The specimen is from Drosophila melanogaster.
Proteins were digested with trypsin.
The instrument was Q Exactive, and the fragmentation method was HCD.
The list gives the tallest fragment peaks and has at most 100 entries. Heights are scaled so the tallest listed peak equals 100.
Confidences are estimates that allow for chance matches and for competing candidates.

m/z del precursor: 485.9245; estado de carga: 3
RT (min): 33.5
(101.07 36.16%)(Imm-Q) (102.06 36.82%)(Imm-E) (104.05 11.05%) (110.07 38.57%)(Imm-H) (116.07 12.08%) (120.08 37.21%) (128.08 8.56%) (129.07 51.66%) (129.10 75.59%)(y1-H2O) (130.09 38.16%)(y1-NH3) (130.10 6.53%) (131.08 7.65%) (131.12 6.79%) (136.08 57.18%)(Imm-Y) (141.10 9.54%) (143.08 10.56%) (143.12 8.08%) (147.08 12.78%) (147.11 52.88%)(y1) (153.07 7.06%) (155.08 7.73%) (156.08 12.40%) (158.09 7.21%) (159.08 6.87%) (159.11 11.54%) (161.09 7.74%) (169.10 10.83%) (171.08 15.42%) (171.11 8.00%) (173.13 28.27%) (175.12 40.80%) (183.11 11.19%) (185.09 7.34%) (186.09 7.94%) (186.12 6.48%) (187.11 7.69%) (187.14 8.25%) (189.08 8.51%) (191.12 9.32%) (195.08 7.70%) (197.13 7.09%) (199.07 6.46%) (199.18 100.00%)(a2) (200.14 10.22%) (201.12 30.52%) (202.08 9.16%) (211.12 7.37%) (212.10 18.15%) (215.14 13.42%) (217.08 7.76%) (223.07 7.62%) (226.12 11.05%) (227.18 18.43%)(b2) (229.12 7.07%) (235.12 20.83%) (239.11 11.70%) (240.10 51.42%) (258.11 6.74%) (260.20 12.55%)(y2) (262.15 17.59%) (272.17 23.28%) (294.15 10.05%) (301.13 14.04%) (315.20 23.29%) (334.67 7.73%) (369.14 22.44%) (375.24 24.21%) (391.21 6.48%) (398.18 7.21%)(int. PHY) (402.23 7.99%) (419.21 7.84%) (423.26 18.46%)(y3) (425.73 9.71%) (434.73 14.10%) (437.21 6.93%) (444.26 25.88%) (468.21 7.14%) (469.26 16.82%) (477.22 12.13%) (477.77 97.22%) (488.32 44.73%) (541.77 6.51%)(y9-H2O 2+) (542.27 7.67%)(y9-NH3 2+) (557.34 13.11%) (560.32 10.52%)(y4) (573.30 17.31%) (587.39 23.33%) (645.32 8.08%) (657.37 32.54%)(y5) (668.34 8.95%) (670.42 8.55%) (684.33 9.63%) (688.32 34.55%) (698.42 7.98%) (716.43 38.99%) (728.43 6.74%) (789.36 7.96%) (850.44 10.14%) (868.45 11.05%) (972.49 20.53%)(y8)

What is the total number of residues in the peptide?
12 residues.

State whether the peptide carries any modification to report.
Modifications to report: none.

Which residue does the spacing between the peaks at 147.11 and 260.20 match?
The observed gap, 113.09, agrees with the residue mass of leucine or isoleucine (L/I), 113.08.

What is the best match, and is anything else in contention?
LIEQSNNPHYLK - 0.99

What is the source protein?
AP-3 complex subunit delta (g, P54362), residues 699 to 710 (not unique: other genes encoding it, 1).

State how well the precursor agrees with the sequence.
Compared with the calculated m/z (485.9245), the error amounts to -0.1 ppm.

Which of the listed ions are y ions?
y1, y2, y3, y4, y5 and y8.

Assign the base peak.
Identity of m/z 199.18: a2 - the first 2 residues (LI), charge 1+, minus CO.